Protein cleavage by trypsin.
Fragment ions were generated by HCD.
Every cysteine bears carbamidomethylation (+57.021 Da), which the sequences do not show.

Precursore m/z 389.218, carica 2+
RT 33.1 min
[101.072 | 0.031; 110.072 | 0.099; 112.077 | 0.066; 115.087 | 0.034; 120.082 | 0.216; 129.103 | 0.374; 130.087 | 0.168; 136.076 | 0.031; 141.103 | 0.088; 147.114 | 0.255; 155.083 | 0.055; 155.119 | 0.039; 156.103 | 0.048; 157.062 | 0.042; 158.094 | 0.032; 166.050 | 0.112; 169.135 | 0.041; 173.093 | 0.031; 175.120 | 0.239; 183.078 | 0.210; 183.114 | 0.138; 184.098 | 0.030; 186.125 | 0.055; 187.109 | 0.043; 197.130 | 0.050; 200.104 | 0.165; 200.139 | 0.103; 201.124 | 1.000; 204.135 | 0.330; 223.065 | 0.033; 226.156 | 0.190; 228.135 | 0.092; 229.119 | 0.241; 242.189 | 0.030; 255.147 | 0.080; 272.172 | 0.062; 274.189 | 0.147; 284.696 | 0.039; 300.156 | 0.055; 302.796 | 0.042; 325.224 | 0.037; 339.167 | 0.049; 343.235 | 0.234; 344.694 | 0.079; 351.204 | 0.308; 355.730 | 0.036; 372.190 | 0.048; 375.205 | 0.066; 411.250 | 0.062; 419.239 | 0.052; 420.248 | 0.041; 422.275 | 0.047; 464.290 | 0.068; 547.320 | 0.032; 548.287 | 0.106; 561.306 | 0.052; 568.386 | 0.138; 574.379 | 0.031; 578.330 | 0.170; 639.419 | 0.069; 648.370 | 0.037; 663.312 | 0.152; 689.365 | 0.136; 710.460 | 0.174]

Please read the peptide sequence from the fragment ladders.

Converting the precursor at m/z 389.218 (2+) to neutral mass gives 776.421 Da.

y series, C-terminal end first, starting from the mass of water plus a proton (19.018):
y1 147.114: +128.096 = K
y2 204.135: +57.021 = G
y3 351.204: +147.069 = F
y4 464.290: +113.086 = L/I
y5 578.330: +114.040 = N
From the end of the y ladder to the whole peptide (MH+): 199.10 = perhaps A + Q (order unknown)

These steps get as far as [199.10 Da]NLFGK, leaving the gaps open. I and L are not distinguished.

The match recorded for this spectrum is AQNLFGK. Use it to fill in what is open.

199.10: AQ, 199.096 by calculation
Whole peptide: calculated 776.418 Da, measured 776.421.

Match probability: 99%
Ion assignments: [(147.114, "y1"), (204.135, "y2"), (351.204, "y3"), (464.290, "y4"), (578.330, "y5"), (200.104, "b2"), (129.103, "y1-18"), (130.087, "y1-17"), (186.125, "y2-18"), (187.109, "y2-17"), (561.306, "y5-17"), (689.365, "y6-17"), (183.078, "b2-17"), (375.205, "internal NLF"), (101.072, "immonium Q"), (120.082, "immonium F")]